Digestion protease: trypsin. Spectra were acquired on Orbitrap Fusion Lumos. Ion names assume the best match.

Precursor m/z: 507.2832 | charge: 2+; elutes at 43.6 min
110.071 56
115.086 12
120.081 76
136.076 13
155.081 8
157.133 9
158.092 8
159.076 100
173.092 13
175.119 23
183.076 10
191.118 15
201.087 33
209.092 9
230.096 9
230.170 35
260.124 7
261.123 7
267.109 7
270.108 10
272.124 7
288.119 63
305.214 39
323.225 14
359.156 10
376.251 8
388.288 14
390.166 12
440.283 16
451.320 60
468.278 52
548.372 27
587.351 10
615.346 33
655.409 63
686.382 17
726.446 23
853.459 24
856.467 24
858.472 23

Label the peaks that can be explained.
b2 159.076, imm. F 120.081, b3 288.119, y3 655.409, y1 451.320, tag ion 305.214, internal AE 201.087, y4 726.446, internal AE-CO 173.092, b3-H2O 270.108, b4 359.156, internal AE-H2O 183.076, internal AEA 272.124, a3 260.124

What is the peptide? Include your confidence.
SAEAFGK[TMTpro] 85%; or anything else 15%

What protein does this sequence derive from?
Transcription intermediary factor 1-beta (Trim28, Q62318), residues 402 to 408.

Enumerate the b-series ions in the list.
b2, b3 and b4.